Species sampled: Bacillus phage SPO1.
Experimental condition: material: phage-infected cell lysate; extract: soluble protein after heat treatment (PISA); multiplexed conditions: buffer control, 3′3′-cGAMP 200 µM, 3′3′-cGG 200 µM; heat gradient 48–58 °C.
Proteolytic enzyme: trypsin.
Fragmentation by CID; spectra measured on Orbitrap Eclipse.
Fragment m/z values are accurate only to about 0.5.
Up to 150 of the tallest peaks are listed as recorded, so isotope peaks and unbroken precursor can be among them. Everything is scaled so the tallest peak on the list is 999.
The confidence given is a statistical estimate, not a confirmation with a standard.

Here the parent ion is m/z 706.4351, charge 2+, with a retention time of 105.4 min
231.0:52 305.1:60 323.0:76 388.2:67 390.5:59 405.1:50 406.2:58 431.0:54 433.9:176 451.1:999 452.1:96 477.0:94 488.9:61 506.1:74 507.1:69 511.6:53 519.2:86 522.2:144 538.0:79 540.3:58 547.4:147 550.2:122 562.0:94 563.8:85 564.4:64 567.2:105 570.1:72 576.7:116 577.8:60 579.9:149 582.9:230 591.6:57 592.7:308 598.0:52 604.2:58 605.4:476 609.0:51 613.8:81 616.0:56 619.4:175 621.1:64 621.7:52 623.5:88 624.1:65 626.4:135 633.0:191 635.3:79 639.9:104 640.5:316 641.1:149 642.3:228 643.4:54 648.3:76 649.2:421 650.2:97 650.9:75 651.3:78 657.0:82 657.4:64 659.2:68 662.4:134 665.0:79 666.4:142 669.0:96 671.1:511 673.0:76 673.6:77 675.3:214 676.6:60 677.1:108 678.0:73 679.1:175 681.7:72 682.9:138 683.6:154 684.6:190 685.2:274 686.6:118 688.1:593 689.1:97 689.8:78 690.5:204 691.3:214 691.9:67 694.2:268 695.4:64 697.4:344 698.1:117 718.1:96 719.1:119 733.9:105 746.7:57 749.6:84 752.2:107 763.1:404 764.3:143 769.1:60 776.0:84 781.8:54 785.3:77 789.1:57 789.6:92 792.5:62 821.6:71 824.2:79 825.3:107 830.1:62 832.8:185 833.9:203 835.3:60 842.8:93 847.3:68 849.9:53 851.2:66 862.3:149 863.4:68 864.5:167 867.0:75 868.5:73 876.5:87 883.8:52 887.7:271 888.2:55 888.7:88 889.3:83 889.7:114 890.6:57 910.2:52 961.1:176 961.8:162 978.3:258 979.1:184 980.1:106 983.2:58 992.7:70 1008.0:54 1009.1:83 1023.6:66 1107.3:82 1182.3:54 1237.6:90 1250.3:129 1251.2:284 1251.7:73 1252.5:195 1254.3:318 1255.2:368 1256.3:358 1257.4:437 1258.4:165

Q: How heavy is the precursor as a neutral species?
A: Computed: 1410.856 Da. Method: (m/z − 1.00728) × 2.

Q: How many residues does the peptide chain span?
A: Residues: 7.

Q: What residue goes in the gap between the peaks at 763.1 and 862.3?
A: Delta = 99.2; match: valine (V) (residue mass 99.1).

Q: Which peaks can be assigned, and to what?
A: 433.9 = b1, 451.1 = y1, 452.1 = y1 isotope, 519.2 = a2, 550.2 = y2, 649.2 = y3, 650.2 = y3 isotope, 697.4 = prec-H2O^2, 763.1 = b4, 847.3 = y5-H2O, 862.3 = b5, 863.4 = b5 isotope, 978.3 = y6, 979.1 = y6 isotope

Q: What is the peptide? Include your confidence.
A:
#1 [+304.2071]-EITDVVK[+304.2071] (confidence 95%)

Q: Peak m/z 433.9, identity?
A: At m/z 433.9: b1, corresponding to the first residue (E), charge 1+.

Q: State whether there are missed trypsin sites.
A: No.

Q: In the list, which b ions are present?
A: b1, b4 and b5.

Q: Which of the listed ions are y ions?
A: y1, y2, y3 and y6.